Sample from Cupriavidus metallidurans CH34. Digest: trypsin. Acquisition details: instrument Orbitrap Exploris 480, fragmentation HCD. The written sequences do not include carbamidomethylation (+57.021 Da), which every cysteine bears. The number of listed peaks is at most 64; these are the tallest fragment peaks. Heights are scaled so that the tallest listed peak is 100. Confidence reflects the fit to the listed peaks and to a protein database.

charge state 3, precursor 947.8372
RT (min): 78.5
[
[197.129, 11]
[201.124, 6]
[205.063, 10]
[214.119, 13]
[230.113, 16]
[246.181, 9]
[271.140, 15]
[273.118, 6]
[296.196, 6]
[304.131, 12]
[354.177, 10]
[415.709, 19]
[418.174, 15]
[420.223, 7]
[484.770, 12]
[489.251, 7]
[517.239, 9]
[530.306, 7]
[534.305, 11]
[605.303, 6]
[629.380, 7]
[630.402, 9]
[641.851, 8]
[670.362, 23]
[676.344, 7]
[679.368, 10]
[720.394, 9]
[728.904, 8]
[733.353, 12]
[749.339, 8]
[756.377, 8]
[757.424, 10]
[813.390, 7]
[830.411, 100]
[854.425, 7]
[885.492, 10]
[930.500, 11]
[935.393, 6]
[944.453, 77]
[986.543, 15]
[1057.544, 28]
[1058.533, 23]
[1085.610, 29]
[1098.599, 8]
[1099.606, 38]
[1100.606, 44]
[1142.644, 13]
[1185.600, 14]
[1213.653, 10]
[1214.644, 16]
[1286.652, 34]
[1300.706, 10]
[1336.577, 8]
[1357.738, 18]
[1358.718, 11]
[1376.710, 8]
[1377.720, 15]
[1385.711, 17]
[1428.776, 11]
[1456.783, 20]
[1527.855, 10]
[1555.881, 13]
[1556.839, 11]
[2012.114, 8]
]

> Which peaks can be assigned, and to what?
y9 830.411, y10 944.453, y13 1286.652, b9 1085.610, y11 1057.544, b13-H2O++ 670.362, b14 1456.783, y9++ 415.709, b13 1357.738, y14 1385.711, internal QT 230.113, b8 986.543, y12 1185.600, internal VGG 214.119, b15 1555.881, b10 1142.644, b8-H2O++ 484.770, y8 733.353, b9-H2O++ 534.305, b6 757.424, b7 885.492, b12 1300.706, b13++ 679.368, b14-NH3++ 720.394, b14++ 728.904, b12-H2O++ 641.851, b19 2012.114, b5 629.380, b4 530.306, y4 420.223, y7 676.344, y9-NH3 813.390, y6 605.303, internal TV 201.124

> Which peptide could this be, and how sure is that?
RPYIVQQTVGGTGVVTQINPGANATGSR (very high)